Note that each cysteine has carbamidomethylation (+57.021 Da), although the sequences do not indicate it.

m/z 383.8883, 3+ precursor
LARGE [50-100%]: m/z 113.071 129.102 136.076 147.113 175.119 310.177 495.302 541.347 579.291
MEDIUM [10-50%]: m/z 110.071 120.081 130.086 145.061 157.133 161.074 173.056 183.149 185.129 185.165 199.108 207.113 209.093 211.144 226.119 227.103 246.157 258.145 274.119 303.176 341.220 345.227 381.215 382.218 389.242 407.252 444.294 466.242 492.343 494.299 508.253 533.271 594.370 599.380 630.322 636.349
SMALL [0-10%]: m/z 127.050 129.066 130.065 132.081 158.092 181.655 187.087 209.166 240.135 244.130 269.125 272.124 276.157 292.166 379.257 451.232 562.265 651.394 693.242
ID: RLHLPSEAAR
ID confidence: highly likely, 90%
Mods: none; Elemental formula: C49H84N18O14; Precursor mass error: +1.4 ppm; Share of listed intensity explained: 13%; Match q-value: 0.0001; Protein match: Phenylalanine--tRNA ligase beta subunit (pheT, P9WFU1); Observed mass: 1148.643 Da; Stretches of unproven order: R1-H3, S6-A8
Matched peaks: y1 = 175.119 | y2 = 246.157 | y5 = 533.271 | y6 = 630.322 | b3 = 407.252 | y1-17 = 158.092 | b3-18 = 389.242 | b5-18 = 599.380 | a3 = 379.257 | H immonium = 110.071

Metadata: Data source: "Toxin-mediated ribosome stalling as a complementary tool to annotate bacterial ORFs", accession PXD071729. Sample source (organism): Mycobacterium tuberculosis H37Rv. Proteins were cut into peptides with trypsin. Spectrometer: Orbitrap Eclipse.